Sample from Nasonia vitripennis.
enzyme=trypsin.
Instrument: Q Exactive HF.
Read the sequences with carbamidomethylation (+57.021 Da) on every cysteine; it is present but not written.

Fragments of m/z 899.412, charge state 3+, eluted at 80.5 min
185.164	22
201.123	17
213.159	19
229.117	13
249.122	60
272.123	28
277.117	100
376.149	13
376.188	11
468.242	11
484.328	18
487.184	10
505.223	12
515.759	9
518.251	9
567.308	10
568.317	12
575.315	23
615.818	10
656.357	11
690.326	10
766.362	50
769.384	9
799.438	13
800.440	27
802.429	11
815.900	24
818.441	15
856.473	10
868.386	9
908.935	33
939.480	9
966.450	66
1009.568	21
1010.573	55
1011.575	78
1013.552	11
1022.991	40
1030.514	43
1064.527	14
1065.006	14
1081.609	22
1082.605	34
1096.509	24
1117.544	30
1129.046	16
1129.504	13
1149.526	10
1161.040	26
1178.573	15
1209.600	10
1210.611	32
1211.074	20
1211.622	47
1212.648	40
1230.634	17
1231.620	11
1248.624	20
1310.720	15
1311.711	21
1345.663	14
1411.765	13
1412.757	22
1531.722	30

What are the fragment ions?
int. LS 201.123; int. EV 229.117; a2 249.122; b2 277.117; b3 376.188; b4 505.223; y9++ 515.759; y5 575.315; y11++ 615.818; y14++ 766.362; y15++ 815.900; y7 818.441; y16++ 908.935; y17++ 966.450; y18++ 1022.991; y9 1030.514; y19++ 1096.509; y10 1117.544; y20++ 1161.040; y11 1230.634; y12 1345.663; y14 1531.722

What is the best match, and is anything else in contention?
{"FEVEM[Oxidation]IDWVGEDLSPDKDEGITR": 0.90}

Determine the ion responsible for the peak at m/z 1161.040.
What appears at m/z 1161.040 is y20++, namely the last 20 residues (EMIDWVGEDLSPDKDEGITR), charge 2+.

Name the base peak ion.
m/z 277.117 represents b2, namely the first 2 residues (FE), charge 1+.

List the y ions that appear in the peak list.
y5, y7, y9, y10, y11, y12, y14, y15, y16, y17, y18, y19 and y20.